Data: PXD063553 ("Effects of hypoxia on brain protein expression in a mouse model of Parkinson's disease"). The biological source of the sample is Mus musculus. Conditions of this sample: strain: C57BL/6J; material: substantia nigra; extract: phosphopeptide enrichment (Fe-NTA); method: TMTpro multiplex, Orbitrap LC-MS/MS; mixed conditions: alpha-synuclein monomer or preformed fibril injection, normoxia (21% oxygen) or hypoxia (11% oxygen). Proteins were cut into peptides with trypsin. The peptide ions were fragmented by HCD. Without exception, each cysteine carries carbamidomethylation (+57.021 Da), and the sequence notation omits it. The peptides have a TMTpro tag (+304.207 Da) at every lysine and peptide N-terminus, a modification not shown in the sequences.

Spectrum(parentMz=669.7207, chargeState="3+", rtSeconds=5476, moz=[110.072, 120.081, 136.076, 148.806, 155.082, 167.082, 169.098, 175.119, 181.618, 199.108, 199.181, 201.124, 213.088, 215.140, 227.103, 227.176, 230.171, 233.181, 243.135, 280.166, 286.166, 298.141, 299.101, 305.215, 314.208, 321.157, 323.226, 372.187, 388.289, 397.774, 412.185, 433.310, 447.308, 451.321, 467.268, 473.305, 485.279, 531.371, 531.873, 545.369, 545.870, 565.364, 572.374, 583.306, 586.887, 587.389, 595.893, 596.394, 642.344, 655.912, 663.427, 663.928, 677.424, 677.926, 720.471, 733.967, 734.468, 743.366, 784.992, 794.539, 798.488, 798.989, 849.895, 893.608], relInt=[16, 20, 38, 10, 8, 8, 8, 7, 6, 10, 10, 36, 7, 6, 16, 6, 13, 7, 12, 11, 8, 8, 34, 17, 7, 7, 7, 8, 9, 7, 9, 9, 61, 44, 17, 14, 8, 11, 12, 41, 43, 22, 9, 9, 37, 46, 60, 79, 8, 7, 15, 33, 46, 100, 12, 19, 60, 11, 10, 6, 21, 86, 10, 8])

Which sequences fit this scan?
GKVPVTYLELLS(+79.97)
Confidence in the match: 0.99

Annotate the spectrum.
| m/z | ion |
|---|---|
| 596.39 | b6(2+) 13C |
| 447.31 | b3(2+) |
| 595.89 | b6(2+) |
| 587.39 | b6-18(2+) 13C |
| 677.42 | b7(2+) |
| 545.87 | b5(2+) 13C |
| 545.37 | b5(2+) |
| 136.08 | Y immonium |
| 586.89 | b6-18(2+) |
| 201.12 | y2-98 |
| 299.10 | y2 |
| 798.49 | b9(2+) |
| 733.97 | b8(2+) |
| 305.22 | intact tag |
| 412.19 | y3 |
| 372.19 | y9(3+) |
| 893.61 | b3 |
| 397.77 | b2(2+) |
| 314.21 | y3-98 |
| 794.54 | b2 |